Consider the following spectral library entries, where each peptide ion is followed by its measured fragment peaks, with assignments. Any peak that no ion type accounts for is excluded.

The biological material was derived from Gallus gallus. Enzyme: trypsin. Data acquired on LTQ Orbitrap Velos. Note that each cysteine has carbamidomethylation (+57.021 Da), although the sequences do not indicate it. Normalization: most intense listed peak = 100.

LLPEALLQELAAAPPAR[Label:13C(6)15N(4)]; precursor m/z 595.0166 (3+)
```
101.071|6 <immonium Q>
102.055|11 <immonium E>
115.087|2 <AA-CO internal>
143.081|5 <AA internal>
169.097|3 <AP internal>
185.128|10 <y1+>
199.108|3 <PE-CO internal>
199.180|42 <a2+>
225.639|20 <y4++>
227.103|10 <PE internal>
227.175|18 <b2+>
242.149|4 <LQ internal>
243.133|3 <EL internal>
256.165|4 <y2+>
258.109|4 <QE internal>
261.158|5 <y5++>
298.139|18 <PEA internal>
353.217|9 <y3+>
371.193|4 <LQE internal>
411.223|16 <LPEA internal>
450.270|100 <y4+>
496.311|5 <a5+>
521.308|36 <y5+>
524.309|18 <b5+>
592.344|61 <y6+>
637.392|10 <b6+>
652.365|20 <PEALLQ internal>
663.381|61 <y7+>
776.465|14 <y8+>
905.507|11 <y9+>
1007.578|6 <b9+>
1033.571|4 <y10+>
1146.645|4 <y11+>
```
Conf.: firm, 99%